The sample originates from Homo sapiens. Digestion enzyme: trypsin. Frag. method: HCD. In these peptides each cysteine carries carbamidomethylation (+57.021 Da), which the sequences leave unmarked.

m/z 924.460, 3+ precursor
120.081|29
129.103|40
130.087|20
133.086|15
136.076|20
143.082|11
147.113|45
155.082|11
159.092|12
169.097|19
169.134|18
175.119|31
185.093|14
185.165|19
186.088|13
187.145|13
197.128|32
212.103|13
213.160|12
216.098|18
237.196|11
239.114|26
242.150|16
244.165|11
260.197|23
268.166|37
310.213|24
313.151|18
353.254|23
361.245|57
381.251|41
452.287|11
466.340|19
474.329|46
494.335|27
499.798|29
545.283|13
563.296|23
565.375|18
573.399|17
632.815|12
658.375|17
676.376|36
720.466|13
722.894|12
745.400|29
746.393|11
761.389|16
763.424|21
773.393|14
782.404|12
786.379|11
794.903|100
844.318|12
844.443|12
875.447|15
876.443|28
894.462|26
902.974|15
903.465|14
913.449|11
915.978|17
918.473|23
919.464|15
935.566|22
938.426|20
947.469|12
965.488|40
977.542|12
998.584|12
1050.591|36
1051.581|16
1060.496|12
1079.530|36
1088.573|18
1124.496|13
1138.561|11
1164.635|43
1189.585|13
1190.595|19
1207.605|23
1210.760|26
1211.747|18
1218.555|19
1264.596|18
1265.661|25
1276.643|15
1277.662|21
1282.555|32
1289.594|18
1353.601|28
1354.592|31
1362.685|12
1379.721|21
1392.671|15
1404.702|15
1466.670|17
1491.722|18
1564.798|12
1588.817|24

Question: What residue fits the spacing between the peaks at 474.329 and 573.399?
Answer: Between the peaks lies a gap of 99.070, matching valine (V), for which the residue mass is 99.068.

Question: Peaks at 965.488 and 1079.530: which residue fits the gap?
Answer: A gap of 114.042 fits asparagine (N), residue mass 114.043.

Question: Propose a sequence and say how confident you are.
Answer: HTGPGLLSMANQGQNTNN[Deamidated]SQFVITLK - 90%

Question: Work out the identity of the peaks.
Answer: y1 147.11 | y2 260.20 | y3 361.25 | y4 474.33 | y5 573.40 | y6 720.47 | y8 935.57 | y9 1050.59 | y10 1164.64 | y11 1265.66 | y12 1379.72 | y14 1564.80 | b2 239.11 | b6 563.30 | b7 676.38 | b8 763.42 | b9 894.46 | b10 965.49 | b11 1079.53 | b12 1207.61 | b13 1264.60 | b13²⁺ 632.82 | b14 1392.67 | y1-H2O 129.10 | y1-NH3 130.09 | y12-NH3 1362.69 | b6-H2O 545.28 | b7-H2O 658.38 | b8-H2O 745.40 | b9-H2O 876.44 | b10-H2O 947.47 | b12-H2O 1189.59 | p-H2O³⁺ 918.47 | GPG internal 212.10 | PGL internal 268.17 | TGPG internal 313.15 | PGLL internal 381.25 | imm F 120.08 | b12-H2O iso1 1190.60